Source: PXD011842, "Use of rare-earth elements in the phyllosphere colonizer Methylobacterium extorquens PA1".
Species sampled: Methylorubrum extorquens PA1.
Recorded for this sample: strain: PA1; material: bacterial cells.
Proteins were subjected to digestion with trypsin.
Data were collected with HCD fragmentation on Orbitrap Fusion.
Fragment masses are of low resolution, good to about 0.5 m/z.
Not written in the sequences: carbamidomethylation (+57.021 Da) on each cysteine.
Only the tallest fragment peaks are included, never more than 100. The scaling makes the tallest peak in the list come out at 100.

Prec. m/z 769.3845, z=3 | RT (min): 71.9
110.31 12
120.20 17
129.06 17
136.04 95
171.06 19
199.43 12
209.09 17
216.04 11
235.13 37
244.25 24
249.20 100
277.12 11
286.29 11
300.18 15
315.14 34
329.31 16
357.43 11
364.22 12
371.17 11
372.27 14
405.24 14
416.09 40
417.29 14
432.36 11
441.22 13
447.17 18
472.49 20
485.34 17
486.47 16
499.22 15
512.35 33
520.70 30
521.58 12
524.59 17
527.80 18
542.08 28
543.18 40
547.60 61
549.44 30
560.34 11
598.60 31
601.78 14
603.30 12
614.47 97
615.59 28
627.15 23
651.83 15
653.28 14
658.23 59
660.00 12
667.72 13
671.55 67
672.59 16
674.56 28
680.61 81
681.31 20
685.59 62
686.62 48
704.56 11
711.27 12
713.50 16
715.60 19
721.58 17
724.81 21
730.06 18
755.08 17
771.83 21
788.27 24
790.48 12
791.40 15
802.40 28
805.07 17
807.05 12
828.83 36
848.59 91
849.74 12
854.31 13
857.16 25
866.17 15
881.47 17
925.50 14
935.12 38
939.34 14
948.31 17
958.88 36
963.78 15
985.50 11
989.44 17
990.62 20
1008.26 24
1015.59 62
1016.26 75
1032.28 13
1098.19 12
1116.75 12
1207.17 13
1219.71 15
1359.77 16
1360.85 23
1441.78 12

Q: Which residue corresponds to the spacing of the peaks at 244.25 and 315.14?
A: Difference 70.89, in line with alanine (A) (residue mass 71.04).

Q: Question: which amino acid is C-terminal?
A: K, that is, lysine.

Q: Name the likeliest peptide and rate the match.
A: LYTEGFHVPEGEVYAAVEAPK
Est. probability: 99%

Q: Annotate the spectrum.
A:
110.31 → Imm-H
120.20 → Imm-F
136.04 → Imm-Y
244.25 → y2
249.20 → a2
277.12 → b2
315.14 → y3
543.18 → y5
614.47 → y6
615.59 → y6 isotope
680.61 → y13(2+) or b12(2+)
685.59 → y7
711.27 → b6
730.06 → y14(2+) or b13(2+)
848.59 → y8
849.74 → y8 isotope
1015.59 → y19(2+)
1032.28 → b19(2+)
1359.77 → y13 or b12

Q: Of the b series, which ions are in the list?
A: b2, b6 and b19.

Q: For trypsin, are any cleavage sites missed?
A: Missed sites: 0.

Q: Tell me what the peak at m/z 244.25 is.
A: m/z: 244.25 | Ion: y2 | Description: the last 2 residues (PK), charge 1+